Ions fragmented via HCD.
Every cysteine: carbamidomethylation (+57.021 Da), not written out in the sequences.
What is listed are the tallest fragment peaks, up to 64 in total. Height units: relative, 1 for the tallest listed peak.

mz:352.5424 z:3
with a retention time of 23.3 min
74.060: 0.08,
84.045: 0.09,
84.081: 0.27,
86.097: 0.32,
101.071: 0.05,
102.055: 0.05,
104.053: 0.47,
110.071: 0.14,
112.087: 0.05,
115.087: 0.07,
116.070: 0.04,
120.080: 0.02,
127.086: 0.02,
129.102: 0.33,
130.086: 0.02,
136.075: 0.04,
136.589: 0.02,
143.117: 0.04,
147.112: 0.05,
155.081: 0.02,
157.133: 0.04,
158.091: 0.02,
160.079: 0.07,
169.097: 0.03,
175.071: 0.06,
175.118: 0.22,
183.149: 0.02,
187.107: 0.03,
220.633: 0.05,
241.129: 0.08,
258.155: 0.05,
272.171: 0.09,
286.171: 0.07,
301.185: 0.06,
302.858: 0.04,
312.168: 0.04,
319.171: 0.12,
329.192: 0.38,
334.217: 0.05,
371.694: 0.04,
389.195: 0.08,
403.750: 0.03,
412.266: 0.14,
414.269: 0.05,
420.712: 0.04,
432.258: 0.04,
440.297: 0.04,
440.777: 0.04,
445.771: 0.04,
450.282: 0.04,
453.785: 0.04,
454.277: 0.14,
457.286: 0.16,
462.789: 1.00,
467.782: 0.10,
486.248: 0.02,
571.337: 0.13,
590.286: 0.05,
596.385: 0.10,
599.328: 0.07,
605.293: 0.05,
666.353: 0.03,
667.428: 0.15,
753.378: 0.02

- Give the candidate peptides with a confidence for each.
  {"MTRPIKGPR": "99%"}

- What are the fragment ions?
  74.060: Imm-T, 84.081: Imm-K-NH3, 86.097: Imm-L/I, 104.053: Imm-M, 112.087: Imm-R-NH3, 127.086: internal GP-CO, 136.589: y2²⁺, 155.081: internal GP, 158.091: y1-NH3, 175.118: y1, 220.633: y4-NH3²⁺, 258.155: internal TR, 272.171: y2, 312.168: y3-NH3, 329.192: y3, 334.217: y6²⁺, 389.195: b3, 403.750: y7-NH3²⁺, 412.266: y7²⁺, 453.785: y8-H2O²⁺, 454.277: y8-NH3²⁺, 457.286: y4, 462.789: y8²⁺, 486.248: b4, 571.337: a5, 599.328: b5, 667.428: y6